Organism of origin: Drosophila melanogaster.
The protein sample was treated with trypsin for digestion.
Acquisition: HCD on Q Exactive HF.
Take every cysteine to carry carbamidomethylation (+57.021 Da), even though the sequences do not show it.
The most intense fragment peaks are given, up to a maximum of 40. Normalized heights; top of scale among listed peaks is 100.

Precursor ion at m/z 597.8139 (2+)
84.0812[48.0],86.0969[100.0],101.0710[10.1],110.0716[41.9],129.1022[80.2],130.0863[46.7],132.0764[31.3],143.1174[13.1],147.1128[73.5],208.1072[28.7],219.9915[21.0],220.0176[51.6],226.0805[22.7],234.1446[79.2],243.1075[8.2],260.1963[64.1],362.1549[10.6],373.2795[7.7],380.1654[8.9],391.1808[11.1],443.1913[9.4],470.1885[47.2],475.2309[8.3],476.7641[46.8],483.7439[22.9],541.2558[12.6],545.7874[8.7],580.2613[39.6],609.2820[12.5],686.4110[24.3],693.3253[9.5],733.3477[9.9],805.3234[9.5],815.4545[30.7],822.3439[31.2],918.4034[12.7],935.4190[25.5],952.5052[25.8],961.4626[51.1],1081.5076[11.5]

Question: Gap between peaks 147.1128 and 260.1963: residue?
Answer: The gap equals 113.0835 and corresponds to leucine or isoleucine (L/I), which has a residue mass of 113.0841.

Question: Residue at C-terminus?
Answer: Lysine (K).

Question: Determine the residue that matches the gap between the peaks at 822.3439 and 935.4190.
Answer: Peak-to-peak difference 113.0751; matches leucine or isoleucine (L/I), residue mass 113.0841.

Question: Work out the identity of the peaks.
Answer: y1+ 147.1128; y2+ 260.1963; y3+ 373.2795; y6+ 686.4110; y7+ 815.4545; y8+ 952.5052; y8++ 476.7641; b2+ 243.1075; b3+ 380.1654; b7+ 822.3439; b8+ 935.4190; y1-H2O+ 129.1022; y1-NH3+ 130.0863; b2-NH3+ 226.0805; b3-H2O+ 362.1549; b7-NH3+ 805.3234; b8-NH3+ 918.4034; K-NH3 immonium 84.0812; L/I immonium 86.0969; Q immonium 101.0710; H immonium 110.0716

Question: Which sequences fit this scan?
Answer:
#1 NQHENQAILK (secure)

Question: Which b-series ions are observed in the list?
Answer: b2, b3, b7 and b8.

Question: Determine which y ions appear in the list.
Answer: y1, y2, y3, y6, y7 and y8.

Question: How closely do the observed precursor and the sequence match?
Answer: Referenced to the computed m/z of 597.8149, the error is -1.7 ppm.